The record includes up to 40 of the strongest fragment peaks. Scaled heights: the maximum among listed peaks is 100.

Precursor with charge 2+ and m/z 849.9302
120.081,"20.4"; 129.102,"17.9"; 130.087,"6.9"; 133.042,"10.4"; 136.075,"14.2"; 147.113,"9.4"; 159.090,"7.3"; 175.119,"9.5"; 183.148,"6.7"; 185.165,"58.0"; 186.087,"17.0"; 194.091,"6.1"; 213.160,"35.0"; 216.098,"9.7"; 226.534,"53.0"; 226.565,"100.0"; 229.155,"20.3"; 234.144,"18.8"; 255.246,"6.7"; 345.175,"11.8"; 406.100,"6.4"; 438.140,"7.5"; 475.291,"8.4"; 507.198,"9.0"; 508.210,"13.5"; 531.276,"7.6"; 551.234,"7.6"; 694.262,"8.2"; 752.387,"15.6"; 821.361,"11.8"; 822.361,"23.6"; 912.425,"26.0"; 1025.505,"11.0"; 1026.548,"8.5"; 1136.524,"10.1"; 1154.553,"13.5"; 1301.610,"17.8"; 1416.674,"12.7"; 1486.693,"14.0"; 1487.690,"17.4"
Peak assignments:
* 147.113 = y1 +K
* 234.144 = y2 +S
* 475.291 = y4 +LQ
* 752.387 = y6 +NY
* 912.425 = y7 +C[Carbamidomethyl]
* 1025.505 = y8 +L
* 1154.553 = y9 +E
* 1301.610 = y10 +F
* 1486.693 = y12 +AN
* 213.160 = b2 +VI
* 129.102 = y1-18
* 130.087 = y1-17
* 345.175 = y3-17
* 1136.524 = y9-18
* 185.165 = a2
* 186.087 = int. AN
* 216.098 = int. QS
* 438.140 = int. C[Carbamidomethyl]NY
* 120.081 = imm(F)
* 133.042 = imm(C(cam))
* 136.075 = imm(Y)
* 1487.690 = y12+i
Candidate: VIANFELC[Carbamidomethyl]NYLQSK
Posterior probability: 99%
Modifications: carbamidomethylation on C8; Error: +0.7 ppm; Share of listed intensity explained: 54%; Backbone bonds with an ion: 9 of 13; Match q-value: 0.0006; Protein: UPF0173 metal-dependent hydrolase CBS1_01450 (CBS1_01450, A0ABX5QQ28); Position in protein: 70-83; Taxon: Fervidobacterium changbaicum; Stretches of unproven order: V1-I2, A3-N4, N9-Y10, L11-Q12

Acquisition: The sample originates from Fervidobacterium changbaicum. Recorded for this sample: strain: CBS-1; genome: CP026721. Digest: trypsin. Instrument of acquisition: Orbitrap Exploris 480.